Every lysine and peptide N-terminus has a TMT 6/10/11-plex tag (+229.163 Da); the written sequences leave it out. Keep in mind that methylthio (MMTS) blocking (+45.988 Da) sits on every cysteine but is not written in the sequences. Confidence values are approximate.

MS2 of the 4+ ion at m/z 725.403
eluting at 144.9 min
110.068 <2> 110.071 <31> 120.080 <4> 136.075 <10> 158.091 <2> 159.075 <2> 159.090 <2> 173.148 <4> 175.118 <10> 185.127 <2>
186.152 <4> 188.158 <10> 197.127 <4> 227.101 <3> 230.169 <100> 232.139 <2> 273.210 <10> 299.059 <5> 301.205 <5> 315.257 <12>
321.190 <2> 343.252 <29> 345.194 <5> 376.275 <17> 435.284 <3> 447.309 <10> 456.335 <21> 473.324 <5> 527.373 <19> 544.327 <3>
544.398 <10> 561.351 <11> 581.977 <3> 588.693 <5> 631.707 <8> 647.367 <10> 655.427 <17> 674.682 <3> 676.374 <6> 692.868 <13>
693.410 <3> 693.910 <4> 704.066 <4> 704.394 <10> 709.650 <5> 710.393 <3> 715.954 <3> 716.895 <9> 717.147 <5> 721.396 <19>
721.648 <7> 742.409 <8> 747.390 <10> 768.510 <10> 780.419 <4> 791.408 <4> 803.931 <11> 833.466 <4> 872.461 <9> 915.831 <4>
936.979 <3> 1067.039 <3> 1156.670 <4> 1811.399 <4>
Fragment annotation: [(110.071, "Imm-H"), (230.169, "whole tag"), (315.257, "a1"), (343.252, "b1"), (376.275, "y1"), (447.309, "y2"), (456.335, "b2"), (527.373, "b3"), (544.327, "y3-NH3"), (561.351, "y3"), (588.693, "b12(3+)"), (631.707, "b13(3+)"), (647.367, "b10(2+)"), (655.427, "b4"), (676.374, "y4"), (768.510, "b5"), (791.408, "y17(3+)"), (1156.670, "b9")]
Plausible peptides:
  ILAQITGTEHLKESENDNAK (confidence 99%)
Modifications: only the fixed ones | Elemental formula: C117[13C]12H215N30[15N]3O41 | Calculated mass: 2897.6067 Da | Explained intensity: 55% | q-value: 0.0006 | From protein: PDZ and LIM domain protein 5 (Pdlim5, Q62920) | Residues: 285-304 | Residues whose order the peaks leave open: T6-E9, L11-K12, S14-N16

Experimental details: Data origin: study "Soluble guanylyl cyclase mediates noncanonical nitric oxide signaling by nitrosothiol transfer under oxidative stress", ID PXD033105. The study's record names Mus musculus and Rattus norvegicus. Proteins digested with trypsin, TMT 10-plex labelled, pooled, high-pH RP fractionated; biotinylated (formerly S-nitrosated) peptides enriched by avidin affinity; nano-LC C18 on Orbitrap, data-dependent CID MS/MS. The digestion used trypsin. The mass spectrometer was Q Exactive HF.